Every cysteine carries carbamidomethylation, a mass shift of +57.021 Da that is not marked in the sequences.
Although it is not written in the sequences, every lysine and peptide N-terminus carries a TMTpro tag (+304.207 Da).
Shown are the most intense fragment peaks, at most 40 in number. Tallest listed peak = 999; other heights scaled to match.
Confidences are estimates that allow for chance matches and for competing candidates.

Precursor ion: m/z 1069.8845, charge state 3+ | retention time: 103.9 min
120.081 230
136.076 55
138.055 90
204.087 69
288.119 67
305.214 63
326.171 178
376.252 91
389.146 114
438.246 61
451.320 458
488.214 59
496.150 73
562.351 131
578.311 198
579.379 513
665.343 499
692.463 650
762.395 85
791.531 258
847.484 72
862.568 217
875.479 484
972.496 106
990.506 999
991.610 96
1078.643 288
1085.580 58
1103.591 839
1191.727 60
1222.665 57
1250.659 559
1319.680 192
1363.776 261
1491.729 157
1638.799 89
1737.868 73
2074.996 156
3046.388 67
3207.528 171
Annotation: none
Leading candidate: no peptide assigned

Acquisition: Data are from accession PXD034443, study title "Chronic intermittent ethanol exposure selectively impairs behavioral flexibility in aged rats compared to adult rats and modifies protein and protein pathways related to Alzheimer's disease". The sample is from Rattus norvegicus. Experimental condition: material: hippocampus; time: aged (70 weeks old at start); tmt mix: ethanol gavage and water gavage rats; fraction: 24. The digesting enzyme was trypsin. Measured on Q Exactive HF.